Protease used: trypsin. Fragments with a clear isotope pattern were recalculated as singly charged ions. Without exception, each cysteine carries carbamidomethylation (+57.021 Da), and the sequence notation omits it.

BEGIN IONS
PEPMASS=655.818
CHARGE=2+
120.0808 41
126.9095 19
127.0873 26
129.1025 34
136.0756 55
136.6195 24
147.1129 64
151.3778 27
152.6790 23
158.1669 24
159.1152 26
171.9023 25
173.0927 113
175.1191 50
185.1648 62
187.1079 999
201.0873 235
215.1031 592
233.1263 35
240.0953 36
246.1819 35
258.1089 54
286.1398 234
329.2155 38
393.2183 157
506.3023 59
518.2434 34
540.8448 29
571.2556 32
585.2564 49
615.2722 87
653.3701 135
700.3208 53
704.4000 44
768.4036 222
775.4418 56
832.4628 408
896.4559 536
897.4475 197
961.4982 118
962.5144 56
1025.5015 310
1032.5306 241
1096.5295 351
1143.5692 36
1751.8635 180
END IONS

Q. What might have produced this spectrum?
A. DVAEGADFLM(ox)VK [99%]

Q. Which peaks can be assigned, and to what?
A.
F immonium	120.0808
y1-H2O	129.1025
y1	147.1129
AE-CO internal	173.0927
a2	187.1079
AE internal	201.0873
b2	215.1031
y2	246.1819
AEG internal	258.1089
b3	286.1398
y3	393.2183
y4	506.3023
y5	653.3701
y6-CH4SO	704.4000
y6	768.4036
y7-CH4SO	775.4418
y8-CH4SO	832.4628
y8	896.4559
y9-CH4SO	961.4982
y9	1025.5015
y10	1096.5295

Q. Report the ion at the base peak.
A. The signal at m/z 187.1079 corresponds to a2, namely the first 2 residues (DV), charge 1+, minus CO.